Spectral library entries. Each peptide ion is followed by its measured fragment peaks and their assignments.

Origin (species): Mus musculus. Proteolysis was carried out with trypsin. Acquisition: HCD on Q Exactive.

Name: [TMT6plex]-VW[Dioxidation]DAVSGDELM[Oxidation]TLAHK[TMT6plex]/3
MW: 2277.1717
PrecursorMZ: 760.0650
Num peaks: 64
102.055 6 imm E
110.072 30 imm H
120.081 5
145.061 7 internal SG
156.077 4
173.056 7 internal GD
175.119 7
180.102 5
185.056 5
185.092 5
186.153 3
187.144 6 internal TL-CO
188.160 4
197.129 5 internal TL-H2O
209.103 6 internal AH
215.139 5 internal TL
230.170 73 tag ion
231.080 6 internal M[Oxidation]T-H2O
243.134 4 internal EL
245.077 13 internal DE
248.181 5
249.090 4 internal M[Oxidation]T
257.171 39 y2²⁺
260.088 23 internal SGD
280.165 5
288.203 9
292.689 13 y3²⁺
301.244 8 a1
302.099 4 internal GDE
329.239 9 b1
331.217 4
344.164 3
346.265 12
349.230 3 y4²⁺
359.249 4 y1-NH3
371.119 4
376.276 100 y1
386.260 4
389.131 9 internal SGDE
402.726 3
441.273 4
460.239 7
495.324 4 y2-H2O
513.335 74 y2
514.298 9
547.307 13 b2
584.372 58 y3
651.356 4
662.334 43 b3
697.456 16 y4
733.371 39 b4
798.504 14 y5
804.447 7 a5
830.425 10
832.440 59 b5
881.541 13 y6-CH4SO
901.459 4 b6-H2O
919.473 14 b6
943.508 5
976.494 6 b7
1009.506 4
1091.520 21 b8
1220.564 21 b9
1333.649 6 b10
Confidence: highly likely, 90%

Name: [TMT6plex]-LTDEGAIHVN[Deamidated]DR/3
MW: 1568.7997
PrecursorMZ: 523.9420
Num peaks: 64
102.055 6 imm E
110.072 100 imm H
112.087 5 imm R-NH3
114.092 4
116.071 6
120.081 3
123.117 7
138.066 3
145.050 2
157.109 3 y1-H2O
158.056 4
158.093 9 y1-NH3
158.118 10
162.076 3
164.119 3
166.061 3
175.119 69 y1
186.076 6
188.128 5
188.160 3
202.108 24
209.140 17 internal HV-CO
230.170 25 tag ion
237.135 11 internal HV
245.077 3 internal DE
251.150 5 internal IH
255.109 3
272.137 5 y2-H2O
273.119 8 y2-NH3
284.185 3
290.146 97 y2
306.159 3
315.260 5 a1
321.154 20 y5²⁺
324.217 10
334.151 5
337.196 4
343.254 11 b1
345.197 3
352.162 3 internal HVN[Deamidated]
373.198 3
376.276 6
377.217 2
377.239 4
386.220 2
388.147 3 y3-NH3
393.224 3
402.213 4
405.173 27 y3
429.167 2
444.302 6 b2
490.324 3
504.242 18 y4
531.292 6
559.329 44 b3
605.352 4
607.313 3
641.301 9 y5
662.372 8
688.372 10 b4
745.392 35 b5
788.435 19 a6
816.430 36 b6
929.515 12 b7
Confidence: almost certain, 99%

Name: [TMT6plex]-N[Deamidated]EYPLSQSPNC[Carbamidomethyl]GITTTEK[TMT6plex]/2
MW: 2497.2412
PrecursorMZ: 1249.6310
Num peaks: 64
173.150 6
176.160 2
183.150 8 internal PL-CO
186.153 5
188.160 6
211.144 7 internal PL
212.103 5 internal PN
230.170 60 tag ion
247.197 4
248.181 2
273.212 17
280.165 2
281.125 2
284.124 4
288.203 8
301.244 2
319.162 2
329.239 4
340.187 5
344.195 2
345.197 66 b1
351.239 2
376.276 44 y1
379.233 2
446.245 44 a2
458.282 2
474.240 100 b2
486.293 13
487.306 2 y2-H2O
488.282 5
505.319 15 y2
512.272 4
529.299 11
557.349 2
606.368 14 y3
609.309 31 a3
637.303 53 b3
654.383 13
697.387 4
707.414 14 y4
734.357 13 b4
753.071 2
808.462 20 y5
819.441 6 a5
838.503 5
847.438 12 b5
879.975 6
880.979 7
916.462 5 b6-H2O
934.475 8 b6
951.494 4
978.566 6 y7
1034.529 2
1044.517 5 b7-H2O
1062.538 6 b7
1121.573 2 y8-NH3
1149.560 4 b8
1170.141 2
1241.619 2
1349.697 11 y10
1350.699 11 y10 13C
1436.718 4 y11
1437.720 5 y11 13C
1862.954 2
Confidence: almost certain, 99%